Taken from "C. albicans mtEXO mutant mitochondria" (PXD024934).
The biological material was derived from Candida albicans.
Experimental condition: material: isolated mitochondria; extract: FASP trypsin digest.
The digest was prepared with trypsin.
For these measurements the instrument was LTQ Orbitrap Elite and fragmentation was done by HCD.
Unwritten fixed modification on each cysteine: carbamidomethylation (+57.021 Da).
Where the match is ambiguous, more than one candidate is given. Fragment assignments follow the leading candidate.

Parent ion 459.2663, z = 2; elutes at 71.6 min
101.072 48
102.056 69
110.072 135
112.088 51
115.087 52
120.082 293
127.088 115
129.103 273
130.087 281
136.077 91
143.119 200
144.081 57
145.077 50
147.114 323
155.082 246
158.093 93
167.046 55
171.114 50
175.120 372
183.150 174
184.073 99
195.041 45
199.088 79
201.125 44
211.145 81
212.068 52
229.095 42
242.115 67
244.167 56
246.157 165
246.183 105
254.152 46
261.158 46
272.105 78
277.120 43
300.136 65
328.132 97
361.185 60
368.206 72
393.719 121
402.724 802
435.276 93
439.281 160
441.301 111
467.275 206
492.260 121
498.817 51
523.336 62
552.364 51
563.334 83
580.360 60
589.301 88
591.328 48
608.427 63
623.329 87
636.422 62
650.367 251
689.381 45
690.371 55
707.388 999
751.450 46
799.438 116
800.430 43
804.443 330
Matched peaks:
175.12 y1
435.28 y3
563.33 y4
650.37 y5
707.39 y6
804.44 y7
402.72 y7(2+)
211.15 b2
158.09 y1-NH3
689.38 y6-H2O
393.72 y7-H2O(2+)
183.15 a2
127.09 int(PG-CO)
155.08 int(PG)
242.12 int(PGS)
101.07 Imm-Q
112.09 Imm-R-NH3
120.08 Imm-F
Matches:
* LPGSQFLR	99%
Modified residues: none; Elemental formula: C42H68N12O11; Calculated mass: 916.5131 Da; Precursor error: +5.4 ppm; Precursor neutral mass: 916.518 Da